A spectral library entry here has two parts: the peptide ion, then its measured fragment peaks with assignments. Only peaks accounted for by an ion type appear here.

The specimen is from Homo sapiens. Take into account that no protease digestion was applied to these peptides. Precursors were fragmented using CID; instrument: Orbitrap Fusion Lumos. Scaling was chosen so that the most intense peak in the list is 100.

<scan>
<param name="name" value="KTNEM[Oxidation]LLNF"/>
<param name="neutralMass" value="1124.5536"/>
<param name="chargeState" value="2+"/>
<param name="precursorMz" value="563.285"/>
<masses>263.104 280.129 423.725 473.237 480.744 506.293 733.355 846.441 960.485</masses>
<heights>12 38 16 11 43 6 24 100 45</heights>
<label>"y_2-NH3" "y_2" "b_7²⁺" "b_4" "b_8²⁺" "y_4" "b_6" "b_7" "b_8"</label>
</scan>
Confidence: 99%

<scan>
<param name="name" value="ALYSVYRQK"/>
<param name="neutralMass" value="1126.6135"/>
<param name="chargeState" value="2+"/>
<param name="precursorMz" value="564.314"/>
<masses>390.721 417.212 431.272 435.222 463.249 472.252 516.281 528.795 534.286 577.310 594.335 693.403 762.426 763.408 780.435 853.455 926.480 943.499 981.511</masses>
<heights>9 10 14 4 8 100 12 8 3 3 54 26 4 5 54 8 3 35 12</heights>
<label>"y_6²⁺" "b_4-H2O" "y_3" "b_4" "y_7-H2O²⁺" "y_7²⁺" "b_5-H2O" "y_8²⁺" "b_5" "y_4-NH3" "y_4" "y_5" "y_6-H2O" "y_6-NH3" "y_6" "b_7" "y_7-NH3" "y_7" "b_8"</label>
</scan>
Confidence: 99%